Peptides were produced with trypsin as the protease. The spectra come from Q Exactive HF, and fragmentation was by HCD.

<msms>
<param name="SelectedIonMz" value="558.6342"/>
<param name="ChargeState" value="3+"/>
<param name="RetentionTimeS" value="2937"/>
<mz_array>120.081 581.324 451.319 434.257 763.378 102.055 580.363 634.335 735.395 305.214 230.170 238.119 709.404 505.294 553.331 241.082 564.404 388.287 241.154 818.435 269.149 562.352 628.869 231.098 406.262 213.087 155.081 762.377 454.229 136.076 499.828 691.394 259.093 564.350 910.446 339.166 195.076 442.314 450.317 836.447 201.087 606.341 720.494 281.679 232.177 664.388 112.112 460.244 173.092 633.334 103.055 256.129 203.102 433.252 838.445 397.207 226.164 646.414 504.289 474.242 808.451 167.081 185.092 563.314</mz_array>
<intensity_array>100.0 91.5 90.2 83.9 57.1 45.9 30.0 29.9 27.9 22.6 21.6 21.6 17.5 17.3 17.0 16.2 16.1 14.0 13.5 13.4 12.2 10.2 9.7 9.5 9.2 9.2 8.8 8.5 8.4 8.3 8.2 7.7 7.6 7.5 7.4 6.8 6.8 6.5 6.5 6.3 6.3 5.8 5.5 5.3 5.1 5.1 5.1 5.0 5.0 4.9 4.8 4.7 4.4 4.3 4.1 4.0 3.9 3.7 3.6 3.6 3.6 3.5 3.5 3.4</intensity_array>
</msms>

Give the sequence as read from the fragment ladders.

Since the precursor at m/z 558.6342 has charge 3+, its neutral mass is 1672.881 Da.

y series, C-terminal residue first, counted from water plus a proton (19.018):
y1 451.319: +432.301 = K(+304.21)
y2 580.363: +129.044 = E
y3 709.404: +129.041 = E
y4 838.445: +129.041 = E
From the last y ion to the whole peptide (MH+): 835.44 = an open gap

b series, reading in from the N-terminus, initial value a proton (1.007):
b1 434.257: +433.250 = E with the terminal +304.21
b2 581.324: +147.067 = F
b4 735.395: +154.071 = a gap that may be G + P (this step gives no order)
b5 836.447: +101.052 = T

That gives [TMTpro]-EF<gap 154.071>TEEEK[TMTpro]; these steps do not settle the rest.

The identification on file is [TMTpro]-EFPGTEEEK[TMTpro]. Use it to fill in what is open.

Gap 154.071 -> PG (154.074)
The peptide's calculated mass is 1672.881 Da.

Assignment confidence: 99%
Annotation: imm E 102.055; imm F 120.081; int. PG 155.081; int. TE-CO 203.102; int. TE-H2O 213.087; y1^2 226.164; int. TE 231.098; int. PGT-H2O 238.119; int. EE-H2O 241.082; int. PGT 256.129; int. EE 259.093; y2-H2O^2 281.679; whole tag 305.214; a1 406.262; b1 434.257; y1 451.319; a2 553.331; y2-H2O 562.352; b2-H2O 563.314; y2 580.363; b2 581.324; y3-H2O 691.394; y3 709.404; b4 735.395; a5 808.451; b5-H2O 818.435; b5 836.447; y4 838.445